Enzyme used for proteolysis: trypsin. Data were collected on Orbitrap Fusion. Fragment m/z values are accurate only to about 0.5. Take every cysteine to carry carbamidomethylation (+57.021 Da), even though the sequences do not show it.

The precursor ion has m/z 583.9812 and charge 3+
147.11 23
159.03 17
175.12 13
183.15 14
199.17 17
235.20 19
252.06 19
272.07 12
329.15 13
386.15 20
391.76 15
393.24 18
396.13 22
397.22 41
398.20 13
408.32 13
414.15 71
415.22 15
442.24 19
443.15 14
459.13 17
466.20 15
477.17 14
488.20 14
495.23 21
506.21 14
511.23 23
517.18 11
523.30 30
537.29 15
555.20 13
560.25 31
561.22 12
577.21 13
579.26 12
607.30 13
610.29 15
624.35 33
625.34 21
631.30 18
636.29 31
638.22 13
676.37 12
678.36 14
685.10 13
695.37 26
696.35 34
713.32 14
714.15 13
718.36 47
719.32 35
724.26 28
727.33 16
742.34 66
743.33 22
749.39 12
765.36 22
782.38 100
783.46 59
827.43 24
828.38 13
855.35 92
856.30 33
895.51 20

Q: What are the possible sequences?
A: FEHPSSGLISALNHLK [secure]

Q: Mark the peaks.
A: 782.38 (y7) | 855.35 (b8) | 414.15 (b3) | 742.34 (b7) | 783.46 (y7 isotope) | 397.22 (y3) | 624.35 (y5) | 856.30 (b8 isotope) | 724.26 (b7-H2O) | 695.37 (y6) | 511.23 (y4 or b4) | 147.11 (y1) | 743.33 (b7 isotope) | 765.36 (y7-NH3) | 396.13 (b3-H2O) | 895.51 (y8) | 386.15 (a3) | 415.22 (b3 isotope) | 391.76 (y7 2+) | 678.36 (y6-NH3) | 398.20 (y3 isotope) | 607.30 (y5-NH3)